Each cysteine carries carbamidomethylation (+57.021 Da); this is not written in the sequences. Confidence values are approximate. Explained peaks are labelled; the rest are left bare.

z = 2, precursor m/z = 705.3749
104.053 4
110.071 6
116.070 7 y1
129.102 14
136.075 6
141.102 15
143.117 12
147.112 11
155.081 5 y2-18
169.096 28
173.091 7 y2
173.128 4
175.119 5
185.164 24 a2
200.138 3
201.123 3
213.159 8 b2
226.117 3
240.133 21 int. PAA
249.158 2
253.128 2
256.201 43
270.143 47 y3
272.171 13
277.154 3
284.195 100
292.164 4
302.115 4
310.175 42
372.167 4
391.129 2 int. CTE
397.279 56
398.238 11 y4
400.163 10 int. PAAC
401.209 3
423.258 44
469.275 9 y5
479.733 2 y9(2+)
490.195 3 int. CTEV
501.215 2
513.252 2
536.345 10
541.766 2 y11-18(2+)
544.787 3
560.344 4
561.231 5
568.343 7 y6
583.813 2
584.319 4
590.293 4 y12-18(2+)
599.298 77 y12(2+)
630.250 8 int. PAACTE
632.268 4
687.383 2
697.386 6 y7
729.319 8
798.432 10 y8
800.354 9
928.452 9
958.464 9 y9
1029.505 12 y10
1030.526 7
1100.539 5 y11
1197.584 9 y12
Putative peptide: LVPAACTEVAKPGP [0.99]
Mods: only the fixed ones
Share of listed intensity explained: 38%
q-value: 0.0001
Order not shown by the fragments: L1-V2

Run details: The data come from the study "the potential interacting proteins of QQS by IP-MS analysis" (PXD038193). In terms of species, the sample is from Arabidopsis thaliana. Sample conditions: material: anthers; time: flower stage 12-15; genotype: wild type; extract: anti-FLAG immunoprecipitation. The digesting enzyme was trypsin. Precursors were fragmented using HCD; instrument: LTQ.